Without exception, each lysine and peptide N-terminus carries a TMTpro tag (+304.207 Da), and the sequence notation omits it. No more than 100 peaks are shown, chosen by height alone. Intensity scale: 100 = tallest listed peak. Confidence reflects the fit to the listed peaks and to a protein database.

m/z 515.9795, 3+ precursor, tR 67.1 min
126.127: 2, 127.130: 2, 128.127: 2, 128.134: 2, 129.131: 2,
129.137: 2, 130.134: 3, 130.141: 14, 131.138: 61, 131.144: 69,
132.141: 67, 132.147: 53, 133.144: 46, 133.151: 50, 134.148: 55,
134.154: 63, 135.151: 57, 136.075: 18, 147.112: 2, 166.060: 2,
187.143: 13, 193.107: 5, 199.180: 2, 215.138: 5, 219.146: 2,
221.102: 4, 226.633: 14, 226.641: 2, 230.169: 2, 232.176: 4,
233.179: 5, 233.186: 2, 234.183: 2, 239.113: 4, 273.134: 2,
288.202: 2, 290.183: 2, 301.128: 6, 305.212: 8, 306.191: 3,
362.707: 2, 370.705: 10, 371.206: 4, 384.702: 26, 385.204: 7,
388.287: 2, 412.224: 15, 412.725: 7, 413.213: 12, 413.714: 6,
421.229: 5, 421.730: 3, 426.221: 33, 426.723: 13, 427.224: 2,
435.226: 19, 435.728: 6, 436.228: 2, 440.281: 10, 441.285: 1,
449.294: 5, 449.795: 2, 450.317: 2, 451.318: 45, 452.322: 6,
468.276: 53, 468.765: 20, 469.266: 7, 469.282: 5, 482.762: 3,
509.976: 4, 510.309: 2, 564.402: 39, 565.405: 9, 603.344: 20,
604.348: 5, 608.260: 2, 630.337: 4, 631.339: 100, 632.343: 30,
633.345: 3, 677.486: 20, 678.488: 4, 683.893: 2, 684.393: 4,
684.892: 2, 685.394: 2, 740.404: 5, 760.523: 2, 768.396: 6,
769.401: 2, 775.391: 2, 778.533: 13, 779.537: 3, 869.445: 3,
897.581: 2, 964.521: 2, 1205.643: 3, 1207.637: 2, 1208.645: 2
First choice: YYHTLIK (almost certain, 99%)
Modifications: only the fixed ones
Formula: C62[13C]14H118N12[15N]4O17
Theoretical neutral mass: 1544.9212 Da
Bond coverage: 6 of 6
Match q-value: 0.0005
Protein: Titin (Ttn, A2ASS6)
Protein positions: 33314-33320
Precursor neutral mass: 1544.917 Da
Peak identities: 451.32: y1 +K, 564.40: y2 +I, 677.49: y3 +L, 778.53: y4 +T, 468.28: b1 +Y, 631.34: b2 +Y, 768.40: b3 +H, 384.70: b3^2, 869.45: b4 +T, 435.23: b4^2, 760.52: y4-H2O, 897.58: y5-H2O, 449.29: y5-H2O^2, 426.22: b4-H2O^2, 964.52: b5-H2O, 482.76: b5-H2O^2, 440.28: a1, 603.34: a2, 740.40: a3, 509.98: p-H2O^3, 187.14: internal TL-CO, 215.14: internal TL, 221.10: internal HT-H2O, 239.11: internal HT, 273.13: internal YH-CO, 301.13: internal YH, 136.08: imm Y, 305.21: intact tag, 126.13: reporter ion, 127.13: reporter ion, 128.13: reporter ion, 128.13: reporter ion, 129.13: reporter ion, 129.14: reporter ion, 130.13: reporter ion, 130.14: reporter ion, 131.14: reporter ion, 131.14: reporter ion, 132.14: reporter ion, 132.15: reporter ion, 133.14: reporter ion, 133.15: reporter ion, 134.15: reporter ion, 134.15: reporter ion, 135.15: reporter ion, 385.20: b3^2 M+1, 426.72: b4-H2O^2 M+1, 427.22: b4-H2O^2 M+2, 435.73: b4^2 M+1, 436.23: b4^2 M+2, 441.29: a1 M+1, 449.80: y5-H2O^2 M+1, 452.32: y1 M+1, 469.28: b1 M+1, 510.31: p-H2O^3 M+1, 565.41: y2 M+1, 604.35: a2 M+1, 632.34: b2 M+1, 633.35: b2 M+2, 678.49: y3 M+1, 769.40: b3 M+1, 779.54: y4 M+1

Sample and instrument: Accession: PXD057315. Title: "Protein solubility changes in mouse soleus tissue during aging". Derived from Mus musculus. Recorded for this sample: run type: fraction series; material: soleus muscle; fraction: 30. Cleavage enzyme: trypsin. Fragmentation by HCD; spectra measured on Orbitrap Exploris 480.